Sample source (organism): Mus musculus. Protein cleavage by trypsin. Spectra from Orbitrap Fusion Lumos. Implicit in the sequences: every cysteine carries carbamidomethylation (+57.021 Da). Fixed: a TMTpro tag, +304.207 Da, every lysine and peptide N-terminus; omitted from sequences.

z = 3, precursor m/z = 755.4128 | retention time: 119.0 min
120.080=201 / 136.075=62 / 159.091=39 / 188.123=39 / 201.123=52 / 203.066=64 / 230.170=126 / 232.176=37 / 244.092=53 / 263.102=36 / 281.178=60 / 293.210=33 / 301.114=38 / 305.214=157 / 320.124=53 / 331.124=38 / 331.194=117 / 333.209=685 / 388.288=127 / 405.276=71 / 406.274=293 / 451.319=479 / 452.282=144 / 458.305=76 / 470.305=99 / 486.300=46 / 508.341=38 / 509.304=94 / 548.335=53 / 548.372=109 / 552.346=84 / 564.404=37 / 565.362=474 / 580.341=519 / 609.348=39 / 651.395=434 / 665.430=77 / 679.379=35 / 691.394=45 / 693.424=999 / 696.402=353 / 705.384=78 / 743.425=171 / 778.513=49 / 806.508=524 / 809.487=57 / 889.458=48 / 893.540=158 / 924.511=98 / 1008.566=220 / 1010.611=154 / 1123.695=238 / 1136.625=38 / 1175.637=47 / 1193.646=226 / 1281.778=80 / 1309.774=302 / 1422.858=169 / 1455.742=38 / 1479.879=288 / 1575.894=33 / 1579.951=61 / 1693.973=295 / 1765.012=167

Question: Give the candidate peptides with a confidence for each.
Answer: {"FGALLSDQGFDLMNK": 0.99}

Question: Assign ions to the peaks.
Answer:
120.08 → Imm-F
201.12 → internal-LS
203.07 → internal-SD
244.09 → internal-DQ
263.10 → internal-FD
301.11 → internal-DQG
305.21 → whole tag
320.12 → internal-GFD
331.12 → internal-SDQ
451.32 → y1
452.28 → b1
509.30 → b2
548.34 → y2-NH3
552.35 → a3
565.36 → y2
580.34 → b3
665.43 → a4
679.38 → y3-NH3
693.42 → b4
696.40 → y3
778.51 → a5
806.51 → b5
809.49 → y4
893.54 → b6
924.51 → y5
1008.57 → b7
1136.63 → b8
1175.64 → b9-H2O
1193.65 → b9
1455.74 → b11

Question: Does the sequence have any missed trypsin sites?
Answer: No missed sites.